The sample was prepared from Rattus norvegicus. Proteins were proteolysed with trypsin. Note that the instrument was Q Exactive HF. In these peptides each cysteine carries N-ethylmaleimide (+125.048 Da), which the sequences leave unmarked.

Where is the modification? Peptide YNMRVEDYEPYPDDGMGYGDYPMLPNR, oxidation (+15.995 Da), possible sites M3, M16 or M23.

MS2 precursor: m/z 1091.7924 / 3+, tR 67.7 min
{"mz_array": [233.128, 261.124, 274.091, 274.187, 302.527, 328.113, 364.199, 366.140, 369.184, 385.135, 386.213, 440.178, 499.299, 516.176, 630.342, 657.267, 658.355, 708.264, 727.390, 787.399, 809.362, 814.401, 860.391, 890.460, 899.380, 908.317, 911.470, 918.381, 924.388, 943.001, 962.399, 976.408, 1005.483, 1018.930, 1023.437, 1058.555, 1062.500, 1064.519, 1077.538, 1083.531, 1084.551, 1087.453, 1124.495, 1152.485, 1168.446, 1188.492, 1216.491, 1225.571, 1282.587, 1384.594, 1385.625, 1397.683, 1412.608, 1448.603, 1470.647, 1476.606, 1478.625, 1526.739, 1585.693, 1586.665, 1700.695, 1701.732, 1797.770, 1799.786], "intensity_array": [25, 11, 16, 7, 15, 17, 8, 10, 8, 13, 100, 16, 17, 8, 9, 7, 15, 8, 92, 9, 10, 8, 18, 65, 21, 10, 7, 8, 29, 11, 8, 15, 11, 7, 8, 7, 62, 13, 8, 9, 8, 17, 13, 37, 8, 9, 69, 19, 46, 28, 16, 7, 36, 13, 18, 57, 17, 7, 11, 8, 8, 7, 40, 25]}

The peptide is YNM(ox)RVEDYEPYPDDGMGYGDYPMLPNR, with the modification on M3. There is a fit between b_9 at 1216.491, b_11 at 1476.606 and y_16 at 1797.770 and M3, and none between b_9 at 1216.491, b_11 at 1476.606 and y_16 at 1797.770 and M16. Putting the modification on M3 matches y_6 at 727.390, y_7 at 890.460 and b_9 at 1216.491; putting it on M23 does not.

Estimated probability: 99%
Assigned peaks: 233.128 [PY-CO internal], 261.124 [PY internal], 328.113 [PDD internal], 364.199 [y_6^2], 369.184 [y_3-NH3], 385.135 [PDDG internal], 386.213 [y_3], 499.299 [y_4], 516.176 [PDDGM internal], 630.342 [y_5], 727.390 [y_6], 809.362 [b_6], 860.391 [b_7-CH4SO], 890.460 [y_7], 899.380 [y_16^2], 924.388 [b_7], 1005.483 [y_8], 1062.500 [y_9], 1087.453 [b_8], 1188.492 [a_9], 1216.491 [b_9], 1225.571 [y_10], 1282.587 [y_11], 1412.608 [b_11-CH4SO], 1470.647 [y_13], 1476.606 [b_11], 1585.693 [y_14], 1700.695 [y_15], 1797.770 [y_16]